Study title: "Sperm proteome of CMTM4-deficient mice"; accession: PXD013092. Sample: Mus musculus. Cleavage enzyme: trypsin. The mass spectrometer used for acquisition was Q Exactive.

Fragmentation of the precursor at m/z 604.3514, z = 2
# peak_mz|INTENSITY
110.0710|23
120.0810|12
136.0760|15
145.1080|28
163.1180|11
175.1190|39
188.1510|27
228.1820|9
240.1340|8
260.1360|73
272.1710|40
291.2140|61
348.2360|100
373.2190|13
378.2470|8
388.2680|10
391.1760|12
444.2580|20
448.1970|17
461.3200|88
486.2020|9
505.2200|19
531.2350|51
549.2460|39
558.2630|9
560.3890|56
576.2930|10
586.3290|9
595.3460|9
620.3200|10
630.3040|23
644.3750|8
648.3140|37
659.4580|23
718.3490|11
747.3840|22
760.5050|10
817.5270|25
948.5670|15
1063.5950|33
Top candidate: [iTRAQ4plex]-DMGTVVLGK[iTRAQ4plex], 99%
Modified residues: an iTRAQ 4-plex tag on the N-terminus and an iTRAQ 4-plex tag on K9
Monoisotopic mass: 1206.6886 Da
Intensity explained: 67%
Bonds covered: 8 of 8
Precursor neutral mass: 1206.688 Da
Residues the ladder does not order: none
Interpreted peaks: 145.1080 whole tag | 260.1360 b1 | 291.2140 y1 | 348.2360 y2 | 391.1760 b2 | 448.1970 b3 | 461.3200 y3 | 531.2350 b4-H2O | 549.2460 b4 | 560.3890 y4 | 595.3460 precursor-H2O 2+ | 620.3200 a5 | 630.3040 b5-H2O | 648.3140 b5 | 659.4580 y5 | 747.3840 b6 | 760.5050 y6 | 817.5270 y7 | 948.5670 y8